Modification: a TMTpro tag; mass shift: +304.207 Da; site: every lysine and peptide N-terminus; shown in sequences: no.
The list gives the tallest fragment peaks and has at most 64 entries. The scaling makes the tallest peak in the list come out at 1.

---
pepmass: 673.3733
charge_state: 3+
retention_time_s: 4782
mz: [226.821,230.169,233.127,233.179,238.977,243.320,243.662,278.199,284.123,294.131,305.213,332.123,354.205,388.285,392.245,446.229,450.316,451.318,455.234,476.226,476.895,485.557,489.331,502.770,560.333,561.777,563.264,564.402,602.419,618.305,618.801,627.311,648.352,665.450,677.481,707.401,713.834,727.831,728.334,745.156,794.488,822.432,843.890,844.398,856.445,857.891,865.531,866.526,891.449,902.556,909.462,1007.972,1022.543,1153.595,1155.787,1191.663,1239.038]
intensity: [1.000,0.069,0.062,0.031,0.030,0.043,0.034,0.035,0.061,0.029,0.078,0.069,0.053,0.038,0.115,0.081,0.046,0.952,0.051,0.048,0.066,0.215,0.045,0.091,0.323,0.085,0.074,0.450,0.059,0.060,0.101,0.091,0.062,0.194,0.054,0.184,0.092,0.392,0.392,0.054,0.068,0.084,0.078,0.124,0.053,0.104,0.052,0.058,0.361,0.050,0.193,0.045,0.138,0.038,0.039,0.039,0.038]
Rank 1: SPAFDSIMAETLK
Match confidence: 0.99
PTMs: only the fixed ones
Formula: C78[13C]14H150N16[15N]4O27S
Theoretical neutral mass: 2017.1051 Da
Matched intensity: 43%
Bond coverage: 11 of 12
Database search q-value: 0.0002
Observed mass: 2017.098 Da
Order not shown by the fragments: P2-A3
Interpreted peaks:
  451.318 y1
  564.402 y2
  891.449 b6-H2O
  560.333 b3
  665.450 y3
  909.462 b6
  707.401 b4
  1022.543 b7
  392.245 b1
  822.432 b5
  305.213 intact tag
  332.123 internal MAE
  794.488 y4
  865.531 y5

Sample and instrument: Protease for the digest: trypsin. MS used: Orbitrap Fusion Lumos.